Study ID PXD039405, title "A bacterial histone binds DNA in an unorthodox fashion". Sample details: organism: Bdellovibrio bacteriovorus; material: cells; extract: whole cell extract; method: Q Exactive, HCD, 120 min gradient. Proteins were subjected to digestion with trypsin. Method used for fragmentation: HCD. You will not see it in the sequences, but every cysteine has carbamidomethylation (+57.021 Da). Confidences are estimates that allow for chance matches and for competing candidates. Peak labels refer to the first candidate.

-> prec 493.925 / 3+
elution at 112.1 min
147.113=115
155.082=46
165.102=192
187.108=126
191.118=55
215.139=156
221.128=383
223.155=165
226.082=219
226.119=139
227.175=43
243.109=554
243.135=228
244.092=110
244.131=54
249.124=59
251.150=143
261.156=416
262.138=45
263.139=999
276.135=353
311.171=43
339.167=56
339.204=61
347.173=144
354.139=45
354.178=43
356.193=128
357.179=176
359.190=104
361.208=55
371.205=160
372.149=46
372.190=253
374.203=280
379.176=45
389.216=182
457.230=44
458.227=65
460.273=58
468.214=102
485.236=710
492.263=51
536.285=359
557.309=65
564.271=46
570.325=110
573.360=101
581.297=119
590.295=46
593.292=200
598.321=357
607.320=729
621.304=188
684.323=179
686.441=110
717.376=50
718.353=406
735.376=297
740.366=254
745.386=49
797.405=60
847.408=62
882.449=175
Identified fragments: 147.113 -> y1 +K, 261.156 -> y2 +N, 389.216 -> y3 +Q, 536.285 -> y4 +F, 607.320 -> y5 +A, 735.376 -> y6 +Q, 882.449 -> y7 +F, 243.135 -> b2 +LE, 357.179 -> b3 +N, 485.236 -> b4 +Q, 598.321 -> b5 +I, 745.386 -> b6 +F, 244.131 -> y2-NH3, 371.205 -> y3-H2O, 372.190 -> y3-NH3, 590.295 -> y5-NH3, 718.353 -> y6-NH3, 339.167 -> b3-H2O, 468.214 -> b4-NH3, 581.297 -> b5-NH3, 215.139 -> a2, 570.325 -> a5, 226.082 -> int EN-H2O, 243.109 -> int NQ, 244.092 -> int EN, 276.135 -> int FQ, 347.173 -> int FQA, 354.139 -> int ENQ-H2O, 356.193 -> int NQI, 372.149 -> int ENQ
Assignment: LENQIFQAFQNK
Confidence in the match: 0.99
Could also be: none
Modifications: none
Chemical formula: C67H102N18O20
Calculated monoisotopic mass: 1478.7518 Da
Intensity explained: 60%
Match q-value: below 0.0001
Observed mass: 1478.753 Da